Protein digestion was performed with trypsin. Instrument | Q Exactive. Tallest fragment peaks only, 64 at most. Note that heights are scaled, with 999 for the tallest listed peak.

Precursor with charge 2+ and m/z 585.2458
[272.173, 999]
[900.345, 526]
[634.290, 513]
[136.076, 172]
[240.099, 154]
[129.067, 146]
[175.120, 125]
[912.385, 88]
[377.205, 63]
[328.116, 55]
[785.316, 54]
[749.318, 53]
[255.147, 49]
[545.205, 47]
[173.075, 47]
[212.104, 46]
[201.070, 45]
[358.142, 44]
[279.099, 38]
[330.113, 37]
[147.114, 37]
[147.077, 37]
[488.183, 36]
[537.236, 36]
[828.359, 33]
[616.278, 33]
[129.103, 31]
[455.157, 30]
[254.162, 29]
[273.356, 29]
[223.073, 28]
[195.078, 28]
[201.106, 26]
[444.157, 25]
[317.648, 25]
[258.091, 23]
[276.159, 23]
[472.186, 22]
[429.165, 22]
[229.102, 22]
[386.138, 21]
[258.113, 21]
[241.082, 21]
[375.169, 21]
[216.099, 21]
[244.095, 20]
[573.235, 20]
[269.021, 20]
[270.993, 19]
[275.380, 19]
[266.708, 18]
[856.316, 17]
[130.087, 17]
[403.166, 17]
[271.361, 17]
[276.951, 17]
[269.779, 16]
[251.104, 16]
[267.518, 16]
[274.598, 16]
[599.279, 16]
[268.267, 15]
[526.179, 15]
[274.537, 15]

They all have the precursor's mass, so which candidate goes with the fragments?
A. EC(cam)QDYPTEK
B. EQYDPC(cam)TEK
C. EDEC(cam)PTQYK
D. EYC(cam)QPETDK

B, EQYDPC(cam)TEK. Matches among the b and y ions: 3 for A, 9 for B, 1 for C and 1 for D.

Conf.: 99%
Ions assigned:
* 147.114 = y1
* 276.159 = y2
* 377.205 = y3
* 537.236 = y4
* 634.290 = y5
* 317.648 = y5(2+)
* 749.318 = y6
* 912.385 = y7
* 258.113 = b2
* 129.103 = y1-H2O
* 130.087 = y1-NH3
* 616.278 = y5-H2O
* 240.099 = b2-H2O
* 241.082 = b2-NH3
* 403.166 = b3-H2O
* 488.183 = internal-PC(cam)TE
* 136.076 = Y immonium